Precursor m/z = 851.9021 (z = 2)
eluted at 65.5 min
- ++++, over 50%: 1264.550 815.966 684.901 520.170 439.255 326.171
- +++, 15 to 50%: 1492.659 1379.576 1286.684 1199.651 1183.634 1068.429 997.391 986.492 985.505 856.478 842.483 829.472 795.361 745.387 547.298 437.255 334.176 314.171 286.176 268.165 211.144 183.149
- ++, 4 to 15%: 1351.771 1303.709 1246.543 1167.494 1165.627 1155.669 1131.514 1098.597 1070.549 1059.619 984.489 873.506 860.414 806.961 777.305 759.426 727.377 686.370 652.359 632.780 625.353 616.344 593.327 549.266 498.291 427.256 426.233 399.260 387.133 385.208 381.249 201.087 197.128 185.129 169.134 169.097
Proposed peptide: IPLDPVAGYKEPACDD
Probability correct: 99%
Lower-ranked matches: none in contention
PTMs: none
Elemental formula: C75H115N17O26S
Monoisotopic mass: 1701.7920 Da
Error: -1.4 ppm
Backbone bonds with an ion: 9 of 15
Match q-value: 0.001
Organism: Bos taurus
Measured neutral mass: 1701.790 Da
Residues whose order the peaks leave open: G8-Y9, K10-E11, P12-D16
Peak annotations: y5 (520.17) | y7 (777.31) | y9 (997.39) | y10 (1068.43) | y11 (1167.49) | y12 (1264.55) | y12++ (632.78) | y13 (1379.58) | y14 (1492.66) | y15++ (795.36) | b2 (211.14) | b4 (439.26) | b11 (1183.63) | y12-H2O (1246.54) | b11-H2O (1165.63) | a2 (183.15) | int PVA (268.17) | int PLD (326.17) | int PACD (387.13) | int KEPA (426.23) | int PLDPVA (593.33) | int PVAGYK (616.34)

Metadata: The biological material was derived from Homo sapiens. Sample conditions: strain: LP-1; material: cell line MHC class I immunopeptides; extract: 35% acetonitrile C18 elution. These are peptides measured without any protease digest. Tandem mass spectra were obtained on Q Exactive by means of HCD fragmentation.